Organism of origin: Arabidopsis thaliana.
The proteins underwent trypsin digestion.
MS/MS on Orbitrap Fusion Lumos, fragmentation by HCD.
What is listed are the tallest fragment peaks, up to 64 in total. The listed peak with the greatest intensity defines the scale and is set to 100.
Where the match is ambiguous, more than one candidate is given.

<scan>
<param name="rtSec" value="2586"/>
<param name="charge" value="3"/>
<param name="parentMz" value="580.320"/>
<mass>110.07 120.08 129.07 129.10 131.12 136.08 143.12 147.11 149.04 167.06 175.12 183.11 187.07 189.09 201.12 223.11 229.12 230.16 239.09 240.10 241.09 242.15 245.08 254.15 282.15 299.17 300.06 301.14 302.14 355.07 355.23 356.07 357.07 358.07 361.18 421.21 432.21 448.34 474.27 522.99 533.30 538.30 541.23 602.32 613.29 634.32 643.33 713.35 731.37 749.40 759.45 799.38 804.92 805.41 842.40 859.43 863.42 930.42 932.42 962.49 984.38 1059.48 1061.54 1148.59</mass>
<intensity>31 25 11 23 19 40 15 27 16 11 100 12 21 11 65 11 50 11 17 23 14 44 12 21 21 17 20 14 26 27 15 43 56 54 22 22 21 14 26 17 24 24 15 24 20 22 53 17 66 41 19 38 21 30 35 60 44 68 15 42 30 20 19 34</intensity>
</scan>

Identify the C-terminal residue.
Arginine [R].

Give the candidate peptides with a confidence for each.
IQLVHSVVNSEETKR, probability 0.99

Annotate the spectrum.
imm H	110.07
y1+	175.12
b2+	242.15
b3+	355.23
y7++	432.21
y4+	533.30
y11-H2O++	634.32
y11++	643.33
y6-H2O+	731.37
y13++	749.40
b7-H2O+	759.45
y14-NH3++	804.92
y7+	863.42
y8+	962.49
y10+	1148.59

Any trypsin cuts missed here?
1, on the C-terminal side of K14.

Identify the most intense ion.
Identity of m/z 175.12: y1+ - the last residue (R), charge 1+.

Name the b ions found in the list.
b2 and b3.

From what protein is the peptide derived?
AT-rich interactive domain-containing protein 4 (ARID4, Q6NQ79), residues 344 to 358 (shared; other genes: 3).